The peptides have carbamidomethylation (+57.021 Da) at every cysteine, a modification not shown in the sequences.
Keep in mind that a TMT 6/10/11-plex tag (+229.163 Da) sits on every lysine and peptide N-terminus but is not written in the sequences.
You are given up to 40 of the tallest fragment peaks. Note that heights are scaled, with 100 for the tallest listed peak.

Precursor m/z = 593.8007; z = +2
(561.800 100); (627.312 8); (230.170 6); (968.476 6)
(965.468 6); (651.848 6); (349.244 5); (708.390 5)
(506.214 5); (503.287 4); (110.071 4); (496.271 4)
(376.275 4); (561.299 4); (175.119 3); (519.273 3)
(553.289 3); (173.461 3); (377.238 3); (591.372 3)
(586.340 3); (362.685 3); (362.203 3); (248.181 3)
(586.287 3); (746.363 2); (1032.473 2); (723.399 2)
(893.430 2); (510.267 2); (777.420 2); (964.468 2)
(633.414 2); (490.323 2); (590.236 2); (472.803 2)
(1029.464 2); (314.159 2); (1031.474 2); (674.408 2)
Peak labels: 175.12: y1, 377.24: b1, 490.32: b2, 591.37: b3, 746.36: y6-64, 674.41: b4-64, 349.24: a1, 561.80: precursor-64^2+, 230.17: cleaved tag
Proposed peptide: FLTM(ox)CNR [0.90]
Modifications: oxidation on M4 | Precursor mass error: +2.6 ppm | Explained intensity: 55% | Cleavages seen: 4 of 6 | Protein: FAS-associated factor 1 (FAF1, Q9UNN5) | Order taken from the database: M4-N6

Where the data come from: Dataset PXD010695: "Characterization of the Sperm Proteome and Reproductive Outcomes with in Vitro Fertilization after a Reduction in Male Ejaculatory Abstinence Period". In terms of species, the sample is from Homo sapiens. The study asks why semen from a short ejaculatory abstinence gives better sperm quality and IVF outcomes. Normal men gave a semen sample after 3–7 days of abstinence and a second one after 1–3 hours, and sperm proteomes and protein lysine modifications were compared between the two abstinence periods. The sample: material: sperm from semen; clinical group: normal. Peptides were produced with trypsin as the protease. Acquisition details: instrument Orbitrap Fusion, fragmentation HCD.